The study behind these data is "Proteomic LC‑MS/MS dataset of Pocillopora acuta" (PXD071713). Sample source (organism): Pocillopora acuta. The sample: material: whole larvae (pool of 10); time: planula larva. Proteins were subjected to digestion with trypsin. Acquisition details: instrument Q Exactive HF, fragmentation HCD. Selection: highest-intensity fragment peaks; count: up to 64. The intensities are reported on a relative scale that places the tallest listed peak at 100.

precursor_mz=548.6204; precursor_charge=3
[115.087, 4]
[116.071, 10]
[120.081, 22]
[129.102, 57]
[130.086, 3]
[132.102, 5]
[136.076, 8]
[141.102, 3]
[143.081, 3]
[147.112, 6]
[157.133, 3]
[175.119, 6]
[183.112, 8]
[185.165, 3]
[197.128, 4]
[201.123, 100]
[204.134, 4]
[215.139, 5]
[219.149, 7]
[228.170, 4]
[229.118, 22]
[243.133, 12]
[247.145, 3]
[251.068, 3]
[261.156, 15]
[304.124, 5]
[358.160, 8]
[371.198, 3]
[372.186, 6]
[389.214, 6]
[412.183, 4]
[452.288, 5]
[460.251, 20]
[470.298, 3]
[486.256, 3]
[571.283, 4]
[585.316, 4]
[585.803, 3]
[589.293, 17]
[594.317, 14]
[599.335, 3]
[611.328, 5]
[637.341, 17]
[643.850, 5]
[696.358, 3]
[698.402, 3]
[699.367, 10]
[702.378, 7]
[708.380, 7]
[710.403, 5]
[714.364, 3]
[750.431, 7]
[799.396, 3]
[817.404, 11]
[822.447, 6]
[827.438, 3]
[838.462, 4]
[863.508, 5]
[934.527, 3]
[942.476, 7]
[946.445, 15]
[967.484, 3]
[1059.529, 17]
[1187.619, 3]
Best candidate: DLEVKLEDLEAQGGK
Conf.: secure
Modified residues: none
Elemental formula: C70H118N18O27
Share of listed intensity explained: 68%
Bonds covered: 13 of 14
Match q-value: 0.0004
Source protein: Myosin motor domain-containing protein (pdam_00004233, A0A3M6UH47)
Residues the ladder does not order: D1-L2
Matched peaks:
a2 201.123
y1-H2O 129.102
b2 229.118
y5 460.251
y6 589.293
y10 1059.529
y9 946.445
y3 261.156
y11^2 594.317
LE internal 243.133
y8 817.404
y13-H2O^2 699.367
b3 358.160
b8 942.476
y7 702.378
y4-NH3 372.186
y4 389.214
y1 147.112
LE-CO internal 215.139
y12^2 643.850
VK internal 228.170
y6-H2O 571.283
y2 204.134
y11-NH3^2 585.803
LEVK internal 470.298
KLED internal 486.256
b6 698.402
y8-H2O 799.396
y11 1187.619
y1-NH3 130.086